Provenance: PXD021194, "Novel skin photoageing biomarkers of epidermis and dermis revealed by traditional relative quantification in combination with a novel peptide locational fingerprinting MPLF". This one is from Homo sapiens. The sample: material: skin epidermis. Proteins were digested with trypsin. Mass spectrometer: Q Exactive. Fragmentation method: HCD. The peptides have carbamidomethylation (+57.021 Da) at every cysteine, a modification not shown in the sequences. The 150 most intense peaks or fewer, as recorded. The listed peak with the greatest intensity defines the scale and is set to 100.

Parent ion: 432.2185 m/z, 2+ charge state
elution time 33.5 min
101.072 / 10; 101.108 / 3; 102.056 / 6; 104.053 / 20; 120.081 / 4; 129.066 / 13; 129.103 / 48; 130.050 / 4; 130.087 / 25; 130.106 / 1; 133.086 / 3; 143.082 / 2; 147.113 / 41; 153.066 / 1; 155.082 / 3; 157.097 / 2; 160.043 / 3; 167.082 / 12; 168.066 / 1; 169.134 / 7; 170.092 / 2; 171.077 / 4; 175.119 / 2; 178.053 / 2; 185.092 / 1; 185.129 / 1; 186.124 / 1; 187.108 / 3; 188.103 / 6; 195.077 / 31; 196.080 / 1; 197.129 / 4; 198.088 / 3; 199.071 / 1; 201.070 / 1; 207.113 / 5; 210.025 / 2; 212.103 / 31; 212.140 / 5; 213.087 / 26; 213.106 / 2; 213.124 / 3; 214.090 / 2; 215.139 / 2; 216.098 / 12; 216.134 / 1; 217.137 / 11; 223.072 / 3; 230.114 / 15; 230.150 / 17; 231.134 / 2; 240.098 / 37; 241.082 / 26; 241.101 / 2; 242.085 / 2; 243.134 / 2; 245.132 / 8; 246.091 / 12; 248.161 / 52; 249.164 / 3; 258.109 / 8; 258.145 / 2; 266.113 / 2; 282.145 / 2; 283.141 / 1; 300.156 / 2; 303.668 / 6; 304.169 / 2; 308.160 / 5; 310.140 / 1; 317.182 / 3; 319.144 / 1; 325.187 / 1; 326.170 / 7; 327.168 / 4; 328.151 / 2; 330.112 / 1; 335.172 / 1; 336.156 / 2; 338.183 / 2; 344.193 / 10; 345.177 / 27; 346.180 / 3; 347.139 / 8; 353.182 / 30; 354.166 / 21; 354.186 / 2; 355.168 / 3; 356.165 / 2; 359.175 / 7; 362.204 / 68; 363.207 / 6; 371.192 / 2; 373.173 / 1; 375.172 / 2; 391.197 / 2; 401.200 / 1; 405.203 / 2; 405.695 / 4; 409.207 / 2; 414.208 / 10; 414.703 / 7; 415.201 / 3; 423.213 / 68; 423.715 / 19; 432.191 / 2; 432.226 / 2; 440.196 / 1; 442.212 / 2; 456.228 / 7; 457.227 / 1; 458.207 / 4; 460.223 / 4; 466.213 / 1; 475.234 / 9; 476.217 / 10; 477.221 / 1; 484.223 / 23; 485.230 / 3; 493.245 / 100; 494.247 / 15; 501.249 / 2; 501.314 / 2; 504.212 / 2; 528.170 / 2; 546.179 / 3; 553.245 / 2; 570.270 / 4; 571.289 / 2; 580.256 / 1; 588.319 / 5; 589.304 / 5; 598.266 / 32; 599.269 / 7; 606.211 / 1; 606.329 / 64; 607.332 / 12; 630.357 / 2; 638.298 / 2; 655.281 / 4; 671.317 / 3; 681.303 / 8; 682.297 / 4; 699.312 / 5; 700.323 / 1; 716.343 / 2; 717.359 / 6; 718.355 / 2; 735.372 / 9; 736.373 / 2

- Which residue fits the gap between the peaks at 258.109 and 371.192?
  With a residue mass of 113.084, leucine or isoleucine (L/I) matches the gap of 113.083.

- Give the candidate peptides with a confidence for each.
  QELMNTK (prob. 99%)

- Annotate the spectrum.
  101.072 (a1) | 101.108 (imm. K) | 102.056 (imm. E) | 104.053 (imm. M) | 129.103 (y1-H2O) | 130.087 (y1-NH3) | 130.106 (y1-H2O isotope) | 147.113 (y1) | 188.103 (internal-NT-CO) | 198.088 (internal-NT-H2O) | 215.139 (internal-EL-CO) | 216.098 (internal-NT) | 217.137 (internal-LM-CO) | 230.114 (a2) | 230.150 (y2-H2O) | 231.134 (y2-NH3) | 240.098 (b2-H2O) | 241.082 (b2-NH3) | 241.101 (b2-H2O isotope) | 242.085 (b2-NH3 isotope) | 243.134 (internal-EL) | 245.132 (internal-LM) | 246.091 (internal-MN) | 248.161 (y2) | 249.164 (y2 isotope) | 258.109 (b2) | 303.668 (y5++) | 304.169 (y5++ isotope) | 344.193 (y3-H2O) | 345.177 (y3-NH3) | 346.180 (y3-NH3 isotope) | 347.139 (internal-MNT) | 353.182 (b3-H2O) | 354.166 (b3-NH3) | 354.186 (b3-H2O isotope) | 355.168 (b3-NH3 isotope) | 359.175 (internal-LMN) | 362.204 (y3) | 363.207 (y3 isotope) | 371.192 (b3) | 423.213 (prec-H2O++) | 423.715 (prec-H2O++ isotope) | 460.223 (internal-LMNT) | 475.234 (y4-H2O) | 476.217 (y4-NH3) | 477.221 (y4-NH3 isotope) | 484.223 (b4-H2O) | 485.230 (b4-H2O isotope) | 493.245 (y4) | 494.247 (y4 isotope) | 588.319 (y5-H2O) | 589.304 (y5-NH3) | 598.266 (b5-H2O) | 599.269 (b5-H2O isotope) | 606.329 (y5) | 607.332 (y5 isotope) | 699.312 (b6-H2O) | 717.359 (y6-H2O) | 735.372 (y6) | 736.373 (y6 isotope)

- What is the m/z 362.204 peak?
  You are looking at y3 at m/z 362.204, which corresponds to the last 3 residues (NTK), charge 1+.